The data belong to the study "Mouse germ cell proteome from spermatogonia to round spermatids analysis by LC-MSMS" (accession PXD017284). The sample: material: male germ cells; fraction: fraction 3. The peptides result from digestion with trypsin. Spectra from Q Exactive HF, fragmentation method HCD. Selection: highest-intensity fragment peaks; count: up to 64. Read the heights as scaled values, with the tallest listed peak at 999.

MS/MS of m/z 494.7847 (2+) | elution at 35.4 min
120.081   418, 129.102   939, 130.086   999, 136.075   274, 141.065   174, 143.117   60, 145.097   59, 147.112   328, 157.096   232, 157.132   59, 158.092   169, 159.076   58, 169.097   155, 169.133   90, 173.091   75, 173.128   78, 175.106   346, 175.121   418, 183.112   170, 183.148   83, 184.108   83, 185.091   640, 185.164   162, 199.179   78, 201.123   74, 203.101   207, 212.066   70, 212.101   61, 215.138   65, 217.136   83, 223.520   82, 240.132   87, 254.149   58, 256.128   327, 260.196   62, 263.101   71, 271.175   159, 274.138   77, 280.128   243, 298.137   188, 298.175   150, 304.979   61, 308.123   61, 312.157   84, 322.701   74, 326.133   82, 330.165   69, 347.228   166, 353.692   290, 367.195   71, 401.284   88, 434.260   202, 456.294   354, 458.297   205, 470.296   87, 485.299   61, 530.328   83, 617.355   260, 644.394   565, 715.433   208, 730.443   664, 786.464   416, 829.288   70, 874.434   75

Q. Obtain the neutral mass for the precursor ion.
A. Mass (neutral) 987.555 Da, computed as (m/z − 1.00728) × 2.

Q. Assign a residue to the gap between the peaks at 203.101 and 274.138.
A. Measured gap 71.037 versus residue mass 71.037: a match to alanine (A).

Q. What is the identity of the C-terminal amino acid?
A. Lysine (K).

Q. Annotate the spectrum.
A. 147.11 (y1 +K), 260.20 (y2 +L), 347.23 (y3 +S), 434.26 (y4 +S), 644.39 (y6 +PL), 322.70 (y6^2), 715.43 (y7 +A), 786.46 (y8 +A), 203.10 (b2 +TT), 274.14 (b3 +A), 129.10 (y1-18), 130.09 (y1-17), 185.09 (b2-18), 256.13 (b3-18), 175.11 (a2), 240.13 (int. AAP), 298.18 (int. PLS)

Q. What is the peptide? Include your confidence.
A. {"TTAAPLSSLK": 0.99}

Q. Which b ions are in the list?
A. b2 and b3.